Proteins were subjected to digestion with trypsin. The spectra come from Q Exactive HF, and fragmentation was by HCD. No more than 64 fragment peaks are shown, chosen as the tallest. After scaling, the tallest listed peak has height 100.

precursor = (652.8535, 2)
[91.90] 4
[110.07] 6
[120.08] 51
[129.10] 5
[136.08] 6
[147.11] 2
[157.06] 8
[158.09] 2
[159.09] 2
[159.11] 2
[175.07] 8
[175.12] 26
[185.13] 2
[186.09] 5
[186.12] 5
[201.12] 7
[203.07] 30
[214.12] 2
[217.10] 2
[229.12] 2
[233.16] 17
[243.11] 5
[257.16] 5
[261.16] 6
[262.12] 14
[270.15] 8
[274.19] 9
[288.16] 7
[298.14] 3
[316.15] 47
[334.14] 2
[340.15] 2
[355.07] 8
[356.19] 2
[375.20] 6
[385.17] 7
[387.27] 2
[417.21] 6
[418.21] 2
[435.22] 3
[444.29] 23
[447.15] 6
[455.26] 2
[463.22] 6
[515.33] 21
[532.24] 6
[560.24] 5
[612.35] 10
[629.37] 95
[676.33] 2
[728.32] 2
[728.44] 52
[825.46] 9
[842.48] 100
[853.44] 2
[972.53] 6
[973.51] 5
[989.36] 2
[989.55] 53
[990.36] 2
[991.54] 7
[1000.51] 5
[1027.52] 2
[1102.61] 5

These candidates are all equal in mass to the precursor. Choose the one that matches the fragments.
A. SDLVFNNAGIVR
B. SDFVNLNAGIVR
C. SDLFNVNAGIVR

SDLFNVNAGIVR, listed as C. Matched b and y ions per candidate: 10 for A, 8 for B and 13 for C.

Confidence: 0.99
What each peak is:
175.12	y1
274.19	y2
387.27	y3
444.29	y4
515.33	y5
629.37	y6
728.44	y7
842.48	y8
989.55	y9
203.07	b2
316.15	b3
463.22	b4
676.33	b6
158.09	y1-NH3
257.16	y2-NH3
612.35	y6-NH3
825.46	y8-NH3
972.53	y9-NH3
298.14	b3-H2O
560.24	b5-NH3
175.07	a2
288.16	a3
435.22	a4
186.09	internal NA
186.12	internal NV-CO
201.12	internal DL-CO
214.12	internal NV
229.12	internal DL
233.16	internal LF-CO
243.11	internal NAG
261.16	internal LF
262.12	internal FN
356.19	internal NAGI
375.20	internal LFN
120.08	imm(F)